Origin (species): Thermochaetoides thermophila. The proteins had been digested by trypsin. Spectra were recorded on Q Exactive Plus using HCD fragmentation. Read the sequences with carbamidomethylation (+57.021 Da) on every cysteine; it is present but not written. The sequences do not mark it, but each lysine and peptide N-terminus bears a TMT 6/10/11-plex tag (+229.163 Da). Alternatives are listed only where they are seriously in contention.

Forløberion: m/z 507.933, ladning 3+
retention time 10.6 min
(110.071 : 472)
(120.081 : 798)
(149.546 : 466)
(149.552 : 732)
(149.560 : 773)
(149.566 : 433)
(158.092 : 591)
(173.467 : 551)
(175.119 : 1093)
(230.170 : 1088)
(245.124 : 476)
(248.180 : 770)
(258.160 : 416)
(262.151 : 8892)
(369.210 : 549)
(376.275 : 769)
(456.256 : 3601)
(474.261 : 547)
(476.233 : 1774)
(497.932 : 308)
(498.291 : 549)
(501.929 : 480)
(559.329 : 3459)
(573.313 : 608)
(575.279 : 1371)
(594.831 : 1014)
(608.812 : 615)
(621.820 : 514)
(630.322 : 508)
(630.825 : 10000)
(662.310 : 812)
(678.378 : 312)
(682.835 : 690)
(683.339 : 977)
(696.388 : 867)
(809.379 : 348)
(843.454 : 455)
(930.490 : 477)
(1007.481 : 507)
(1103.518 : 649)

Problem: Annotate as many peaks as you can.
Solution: 120.081 is imm(F) | 158.092 is y1-NH3 | 175.119 is y1 | 230.170 is tag ion | 245.124 is y2-NH3 | 258.160 is b2++ | 262.151 is y2 | 474.261 is b6++ | 498.291 is b2-NH3 | 501.929 is prec-H2O+++ | 573.313 is b8++ | 575.279 is y5 | 621.820 is b9-H2O++ | 630.825 is b9++ | 662.310 is y6 | 696.388 is b4-NH3 | 809.379 is y7 | 843.454 is b5-NH3 | 930.490 is b6-NH3 | 1007.481 is y9

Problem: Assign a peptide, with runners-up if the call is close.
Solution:
* ERPTFSPTDSR (0.99)

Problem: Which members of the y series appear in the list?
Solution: y1, y2, y5, y6, y7 and y9.